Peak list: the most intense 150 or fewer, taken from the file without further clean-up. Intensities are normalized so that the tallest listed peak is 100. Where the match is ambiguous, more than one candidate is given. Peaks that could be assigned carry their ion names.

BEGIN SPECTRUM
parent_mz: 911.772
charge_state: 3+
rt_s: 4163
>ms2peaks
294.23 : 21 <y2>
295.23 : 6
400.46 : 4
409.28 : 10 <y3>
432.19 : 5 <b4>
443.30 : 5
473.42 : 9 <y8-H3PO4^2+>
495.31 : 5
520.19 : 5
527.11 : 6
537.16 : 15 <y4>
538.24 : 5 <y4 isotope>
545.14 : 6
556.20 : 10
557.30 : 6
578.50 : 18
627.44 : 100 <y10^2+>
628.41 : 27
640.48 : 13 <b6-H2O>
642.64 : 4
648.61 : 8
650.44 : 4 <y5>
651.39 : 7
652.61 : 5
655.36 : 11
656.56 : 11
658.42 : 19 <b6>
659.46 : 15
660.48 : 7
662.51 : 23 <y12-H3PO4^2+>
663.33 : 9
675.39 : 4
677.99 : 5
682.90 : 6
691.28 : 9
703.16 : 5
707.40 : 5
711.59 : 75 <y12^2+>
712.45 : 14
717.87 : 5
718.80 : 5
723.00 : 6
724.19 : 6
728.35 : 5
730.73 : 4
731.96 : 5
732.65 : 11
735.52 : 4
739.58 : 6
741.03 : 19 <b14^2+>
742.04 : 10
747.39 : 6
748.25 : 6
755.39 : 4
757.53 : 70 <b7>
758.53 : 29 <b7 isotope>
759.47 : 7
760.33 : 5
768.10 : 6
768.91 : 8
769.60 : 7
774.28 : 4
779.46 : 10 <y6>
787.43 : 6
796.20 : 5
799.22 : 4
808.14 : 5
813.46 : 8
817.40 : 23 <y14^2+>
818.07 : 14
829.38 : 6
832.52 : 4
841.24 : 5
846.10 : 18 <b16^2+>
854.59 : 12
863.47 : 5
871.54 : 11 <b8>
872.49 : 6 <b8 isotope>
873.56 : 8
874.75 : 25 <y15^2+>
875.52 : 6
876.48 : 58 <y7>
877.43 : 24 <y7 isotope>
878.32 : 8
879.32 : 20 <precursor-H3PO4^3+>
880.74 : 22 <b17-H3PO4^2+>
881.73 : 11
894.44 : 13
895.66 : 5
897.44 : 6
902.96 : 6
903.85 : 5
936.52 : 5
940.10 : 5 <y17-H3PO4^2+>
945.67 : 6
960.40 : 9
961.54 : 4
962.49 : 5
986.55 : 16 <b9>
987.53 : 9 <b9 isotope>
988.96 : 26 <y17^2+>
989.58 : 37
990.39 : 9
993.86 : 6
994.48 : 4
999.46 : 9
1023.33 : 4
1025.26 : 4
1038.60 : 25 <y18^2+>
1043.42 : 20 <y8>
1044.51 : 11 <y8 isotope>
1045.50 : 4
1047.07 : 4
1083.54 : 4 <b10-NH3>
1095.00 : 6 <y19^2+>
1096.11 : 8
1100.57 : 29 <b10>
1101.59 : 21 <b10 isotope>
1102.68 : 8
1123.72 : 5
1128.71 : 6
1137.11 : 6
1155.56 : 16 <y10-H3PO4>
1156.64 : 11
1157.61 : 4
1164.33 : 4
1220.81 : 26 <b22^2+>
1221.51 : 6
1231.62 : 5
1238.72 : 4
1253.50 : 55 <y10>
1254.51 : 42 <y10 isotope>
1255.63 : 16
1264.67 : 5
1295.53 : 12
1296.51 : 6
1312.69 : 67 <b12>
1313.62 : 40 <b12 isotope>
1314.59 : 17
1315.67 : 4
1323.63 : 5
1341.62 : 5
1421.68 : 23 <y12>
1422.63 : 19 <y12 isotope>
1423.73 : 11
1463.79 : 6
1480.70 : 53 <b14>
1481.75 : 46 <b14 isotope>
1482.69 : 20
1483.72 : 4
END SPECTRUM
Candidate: SKTDLLVNDNPDPAPLS[Phospho]PELQDFK 0.99
Modified residues: phosphorylation on S17
Monoisotopic mass: 2732.2946 Da
Matched intensity: 61%
Cleavages seen: 16 of 23
From protein: Zinc finger transcription factor Trps1 (TRPS1, Q9UHF7)
Precursor neutral mass: 2732.294 Da
Stretches of unproven order: S1-D4, P11-D12, P13-A14, P15-L16, F23-K24

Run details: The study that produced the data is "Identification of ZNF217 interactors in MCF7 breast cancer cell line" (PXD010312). The sample derives from Homo sapiens. The sample: strain: MCF7; material: cells; treatment: pull-down with anti-ZNF217 antibody (RIME). For digestion, trypsin was used. Setup: LTQ Orbitrap, CID. Low-resolution MS/MS; allow 0.5 m/z on fragment masses.